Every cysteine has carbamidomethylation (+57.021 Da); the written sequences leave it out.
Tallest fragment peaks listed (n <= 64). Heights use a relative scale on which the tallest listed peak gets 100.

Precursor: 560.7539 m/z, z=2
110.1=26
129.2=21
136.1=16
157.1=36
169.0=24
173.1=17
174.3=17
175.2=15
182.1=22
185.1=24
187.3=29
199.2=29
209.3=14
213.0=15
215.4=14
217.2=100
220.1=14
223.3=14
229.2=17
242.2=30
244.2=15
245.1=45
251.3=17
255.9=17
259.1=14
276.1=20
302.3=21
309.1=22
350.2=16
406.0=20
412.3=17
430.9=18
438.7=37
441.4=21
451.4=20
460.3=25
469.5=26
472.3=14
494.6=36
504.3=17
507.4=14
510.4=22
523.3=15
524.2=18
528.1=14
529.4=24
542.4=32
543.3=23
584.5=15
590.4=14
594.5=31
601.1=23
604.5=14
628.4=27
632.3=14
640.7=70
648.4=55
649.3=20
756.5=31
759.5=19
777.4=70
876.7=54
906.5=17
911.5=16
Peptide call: DEVESGDIEK - confident
PTMs: none
Share of listed intensity explained: 30%
Bond coverage: 5 of 9
From protein: Elongation factor Ts (tsf, Q9RU80)
Residues: 187-196
Measured neutral mass: 1119.493 Da
Order taken from the database: D1-E2, S5-G6, D7-I8, E9-K10
Peak identities:
y2 276.1
y4 504.3
y6 648.4
y7 777.4
y8 876.7
y8++ 438.7
b2 245.1
y1-H2O 129.2
b5-H2O 542.4
a2 217.2
y6 iso1 649.3

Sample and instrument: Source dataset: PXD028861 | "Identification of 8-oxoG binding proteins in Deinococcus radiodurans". The sample comes from Deinococcus radiodurans R1 = ATCC 13939 = DSM 20539. The study searches for proteins in Deinococcus radiodurans that preferentially bind RNA carrying the oxidative lesion 8-oxoG. Whole-cell lysates were pulled down with biotinylated RNA oligonucleotides carrying 8-oxoG or unmodified guanine, and the bound proteins were identified by LC-MS/MS and compared between the two baits. Experimental condition: strain: R1 (ATCC 13939); material: whole-cell lysate; genotype: wild type; treatment: 8-oxoG-modified RNA bait; medium: TGY; time: harvested at OD600 0.8; extract: RNA affinity pull-down eluate. Enzymatic digestion was performed using trypsin. For these spectra the fragmentation method was HCD. Fragment tolerance: 0.5 m/z.